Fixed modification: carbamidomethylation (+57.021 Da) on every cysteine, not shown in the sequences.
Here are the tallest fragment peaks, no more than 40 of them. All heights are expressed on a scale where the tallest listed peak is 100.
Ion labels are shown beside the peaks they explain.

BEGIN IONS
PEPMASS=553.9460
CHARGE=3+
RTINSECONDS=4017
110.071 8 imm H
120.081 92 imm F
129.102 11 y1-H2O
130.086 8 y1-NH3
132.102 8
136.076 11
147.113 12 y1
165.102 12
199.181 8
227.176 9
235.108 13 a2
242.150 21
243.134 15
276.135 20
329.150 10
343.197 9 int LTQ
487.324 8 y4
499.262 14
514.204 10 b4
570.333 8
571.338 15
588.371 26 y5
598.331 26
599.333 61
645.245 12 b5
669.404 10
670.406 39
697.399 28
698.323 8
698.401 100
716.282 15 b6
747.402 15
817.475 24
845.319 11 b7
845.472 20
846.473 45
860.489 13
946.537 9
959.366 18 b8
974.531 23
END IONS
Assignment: DFNHMAENLTQLVK
Confidence: almost certain, 99%
Elemental formula: C72H114N20O23S | Calculated monoisotopic mass: 1658.8086 Da | Mass error: +4.5 ppm | Matched intensity: 31% | Bond coverage: 8 of 13 | Precursor neutral mass: 1658.816 Da | Termini: one end was not made by the enzyme | Order taken from the database: D1-H4, Q11-V13

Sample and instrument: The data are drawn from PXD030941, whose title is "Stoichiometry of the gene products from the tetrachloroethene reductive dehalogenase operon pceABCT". The protein sample was treated with trypsin for digestion. The instrument in this experiment was Orbitrap Exploris 480.